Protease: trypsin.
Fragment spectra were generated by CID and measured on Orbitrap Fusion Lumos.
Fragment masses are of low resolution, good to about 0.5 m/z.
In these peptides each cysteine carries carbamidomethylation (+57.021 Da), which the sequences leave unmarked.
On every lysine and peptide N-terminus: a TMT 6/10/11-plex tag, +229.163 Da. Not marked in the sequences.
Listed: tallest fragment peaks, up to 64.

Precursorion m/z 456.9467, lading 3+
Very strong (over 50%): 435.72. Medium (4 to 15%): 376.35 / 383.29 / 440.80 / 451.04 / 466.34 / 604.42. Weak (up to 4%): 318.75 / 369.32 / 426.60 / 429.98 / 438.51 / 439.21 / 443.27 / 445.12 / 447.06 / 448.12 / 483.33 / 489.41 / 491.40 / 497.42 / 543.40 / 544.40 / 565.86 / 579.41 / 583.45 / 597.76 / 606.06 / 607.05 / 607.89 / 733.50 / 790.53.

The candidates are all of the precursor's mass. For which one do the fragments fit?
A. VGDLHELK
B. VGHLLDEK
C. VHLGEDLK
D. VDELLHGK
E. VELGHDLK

C
The matched b and y ions number 4 for A, 4 for B, 11 for C, 2 for D and 6 for E.

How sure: 99%
Marked peaks:
* 376.35 = y1
* 383.29 = b5^2
* 440.80 = b6^2
* 451.04 = prec-H2O^3
* 466.34 = b2
* 489.41 = y2
* 497.42 = b7^2
* 604.42 = y3
* 790.53 = y5